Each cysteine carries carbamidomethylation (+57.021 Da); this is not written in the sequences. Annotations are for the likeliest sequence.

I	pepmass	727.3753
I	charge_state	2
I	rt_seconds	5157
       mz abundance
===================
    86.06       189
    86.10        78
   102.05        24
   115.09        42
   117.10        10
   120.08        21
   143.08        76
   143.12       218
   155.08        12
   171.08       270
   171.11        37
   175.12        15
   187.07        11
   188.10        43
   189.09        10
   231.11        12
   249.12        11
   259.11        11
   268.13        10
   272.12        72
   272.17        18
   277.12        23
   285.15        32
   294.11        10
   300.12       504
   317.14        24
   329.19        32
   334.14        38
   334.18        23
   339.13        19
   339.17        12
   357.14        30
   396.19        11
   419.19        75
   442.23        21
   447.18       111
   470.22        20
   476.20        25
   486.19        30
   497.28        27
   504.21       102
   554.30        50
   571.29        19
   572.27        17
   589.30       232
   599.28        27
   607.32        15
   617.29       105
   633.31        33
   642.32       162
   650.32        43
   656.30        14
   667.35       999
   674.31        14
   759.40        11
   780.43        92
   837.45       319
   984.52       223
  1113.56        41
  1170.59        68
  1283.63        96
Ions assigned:
mz,ion
86.10,imm L/I
102.05,imm E
120.08,imm F
143.08,internal P[Oxidation]G-CO
143.12,a2
155.08,internal GP
171.08,internal P[Oxidation]G
171.11,b2
175.12,y1
187.07,internal GE
249.12,internal EF-CO
259.11,internal EF-H2O
268.13,internal P[Oxidation]GP
272.17,y2
277.12,internal EF
300.12,internal P[Oxidation]GE
329.19,y3
334.14,internal GEF
334.18,y7++
339.17,internal P[Oxidation]GPA
396.19,internal P[Oxidation]GPAG
442.23,a5
447.18,internal P[Oxidation]GEF
470.22,b5
497.28,y5
504.21,internal P[Oxidation]GEFG
554.30,y6
589.30,a6
599.28,b6-H2O
617.29,b6
633.31,y13-H2O++
642.32,y13++
650.32,y7-NH3
656.30,b7-H2O
667.35,y7
674.31,b7
780.43,y8
837.45,y9
984.52,y10
1113.56,y11
1170.59,y12
1283.63,y13
Leading candidate: GIP[Oxidation]GEFGLP[Oxidation]GPAGPR - low, 45%; alternatively GLP[Oxidation]GEFGLP[Oxidation]GPAGPR - low, 45%
Mass alone cannot separate the I and L versions.
Observed mass: 1452.736 Da

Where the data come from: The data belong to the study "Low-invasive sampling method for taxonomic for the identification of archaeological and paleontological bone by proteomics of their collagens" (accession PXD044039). Recorded for this sample: material: bone. Proteins were digested with trypsin. The instrument was Q Exactive Plus.